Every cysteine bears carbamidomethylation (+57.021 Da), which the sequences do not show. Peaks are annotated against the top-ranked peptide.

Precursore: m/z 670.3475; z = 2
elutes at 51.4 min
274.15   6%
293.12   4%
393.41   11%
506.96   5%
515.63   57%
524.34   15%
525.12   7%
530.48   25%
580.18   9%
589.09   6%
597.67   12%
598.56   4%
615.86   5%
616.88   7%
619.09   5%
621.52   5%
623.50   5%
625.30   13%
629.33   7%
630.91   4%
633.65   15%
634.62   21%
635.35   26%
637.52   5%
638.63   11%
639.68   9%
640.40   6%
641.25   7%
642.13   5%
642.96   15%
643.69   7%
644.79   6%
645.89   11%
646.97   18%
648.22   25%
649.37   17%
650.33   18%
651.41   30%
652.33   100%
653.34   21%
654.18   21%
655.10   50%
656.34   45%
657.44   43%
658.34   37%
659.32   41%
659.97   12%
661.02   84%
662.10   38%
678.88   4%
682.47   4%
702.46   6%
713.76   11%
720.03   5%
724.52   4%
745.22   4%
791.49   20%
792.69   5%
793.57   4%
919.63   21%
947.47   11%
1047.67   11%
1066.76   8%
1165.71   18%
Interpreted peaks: 661.02 = parent-H2O^2 | 635.35 = a(5) | 530.48 = y(4) | 919.63 = y(7) | 791.49 = y(6) | 524.34 = y(8)^2 | 1047.67 = y(8) | 393.41 = y(3) | 947.47 = b(7) | 589.09 = y(9)^2 | 293.12 = b(2)
Leading candidate: YEQQNFHLVR[+6.0201]
Confidence in the match: very high
Molecular formula: C54[13C]6H88N18O17
Monoisotopic mass: 1338.6776 Da
Explained intensity: 21%
Backbone bonds with an ion: 6 of 9
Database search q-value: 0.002
Organism: Saccharomyces cerevisiae
Residues the ladder does not order: N5-F6, L8-R10

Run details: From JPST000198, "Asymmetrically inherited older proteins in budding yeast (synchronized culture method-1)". This one is from Saccharomyces cerevisiae. Experimental condition: material: mother cells; treatment: alpha-factor synchronization; time: one cell cycle after G1 release; fraction: fraction 15. Digestion enzyme: trypsin. Data acquired on LTQ Orbitrap. Fragment masses are of low resolution, good to about 0.5 m/z.